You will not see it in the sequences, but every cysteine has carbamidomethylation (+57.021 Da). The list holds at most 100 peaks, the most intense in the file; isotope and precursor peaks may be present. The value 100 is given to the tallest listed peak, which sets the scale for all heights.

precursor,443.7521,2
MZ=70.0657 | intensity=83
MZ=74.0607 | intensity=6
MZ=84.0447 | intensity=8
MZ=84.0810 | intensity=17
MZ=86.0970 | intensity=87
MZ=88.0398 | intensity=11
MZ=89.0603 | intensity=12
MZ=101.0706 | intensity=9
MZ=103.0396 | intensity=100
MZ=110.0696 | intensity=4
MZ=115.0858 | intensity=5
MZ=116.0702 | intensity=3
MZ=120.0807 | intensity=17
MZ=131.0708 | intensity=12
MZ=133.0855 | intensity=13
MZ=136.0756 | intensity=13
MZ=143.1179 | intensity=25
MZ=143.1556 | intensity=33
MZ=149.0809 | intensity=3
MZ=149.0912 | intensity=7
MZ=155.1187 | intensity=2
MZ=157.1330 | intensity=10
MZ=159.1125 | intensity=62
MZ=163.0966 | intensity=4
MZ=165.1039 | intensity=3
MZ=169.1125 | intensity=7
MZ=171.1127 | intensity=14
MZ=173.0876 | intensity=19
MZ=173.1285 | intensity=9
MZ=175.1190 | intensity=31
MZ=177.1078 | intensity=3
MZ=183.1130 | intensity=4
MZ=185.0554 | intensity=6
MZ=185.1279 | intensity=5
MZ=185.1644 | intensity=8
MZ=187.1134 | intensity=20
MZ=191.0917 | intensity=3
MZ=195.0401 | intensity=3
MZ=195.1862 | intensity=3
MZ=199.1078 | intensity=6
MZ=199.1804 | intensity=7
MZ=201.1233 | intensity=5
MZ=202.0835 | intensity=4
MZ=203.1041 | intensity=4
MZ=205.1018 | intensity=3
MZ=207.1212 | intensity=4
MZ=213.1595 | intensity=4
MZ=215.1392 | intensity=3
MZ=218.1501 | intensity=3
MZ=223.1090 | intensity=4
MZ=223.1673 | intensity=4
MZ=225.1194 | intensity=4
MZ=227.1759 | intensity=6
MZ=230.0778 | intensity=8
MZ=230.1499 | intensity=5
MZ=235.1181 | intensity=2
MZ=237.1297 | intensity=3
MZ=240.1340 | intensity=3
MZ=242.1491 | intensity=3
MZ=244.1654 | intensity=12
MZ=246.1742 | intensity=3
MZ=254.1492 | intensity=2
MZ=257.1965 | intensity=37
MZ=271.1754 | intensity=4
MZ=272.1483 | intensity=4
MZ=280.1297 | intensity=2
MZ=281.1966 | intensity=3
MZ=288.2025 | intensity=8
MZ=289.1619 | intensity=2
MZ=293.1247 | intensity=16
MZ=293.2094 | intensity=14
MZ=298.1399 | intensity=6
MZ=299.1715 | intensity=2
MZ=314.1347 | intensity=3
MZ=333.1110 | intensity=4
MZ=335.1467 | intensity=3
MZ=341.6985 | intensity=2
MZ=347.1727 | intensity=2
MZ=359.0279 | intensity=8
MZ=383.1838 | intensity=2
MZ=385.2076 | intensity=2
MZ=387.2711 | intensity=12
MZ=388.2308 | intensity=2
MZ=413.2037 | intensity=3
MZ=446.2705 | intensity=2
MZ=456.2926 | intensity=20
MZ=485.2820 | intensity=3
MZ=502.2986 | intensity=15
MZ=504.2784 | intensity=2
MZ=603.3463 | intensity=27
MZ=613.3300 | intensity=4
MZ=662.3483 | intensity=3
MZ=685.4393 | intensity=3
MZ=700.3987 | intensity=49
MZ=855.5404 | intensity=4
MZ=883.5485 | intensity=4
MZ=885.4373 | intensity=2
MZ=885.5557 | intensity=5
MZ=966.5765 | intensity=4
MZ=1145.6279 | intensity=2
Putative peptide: SVPTDVLR
Probability correct: 0.99
Modifications: none
Elemental formula: C38H67N11O13
Bond coverage: 6 of 7
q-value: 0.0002
Observed mass: 885.490 Da
Fragment annotation:
ion	m/z
immonium P	70.07
immonium T	74.06
immonium L/I	86.10
immonium D	88.04
a2	159.11
y1	175.12
y2-NH3	271.18
y2	288.20
internal PTD	314.13
y6-H2O++	341.70
b4	385.21
y3	387.27
internal VPTD	413.20
y4	502.30
y5	603.35
y6	700.40

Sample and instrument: The sample: organism: Physcomitrella patens. Protease: trypsin. Instrument for these spectra: Q Exactive.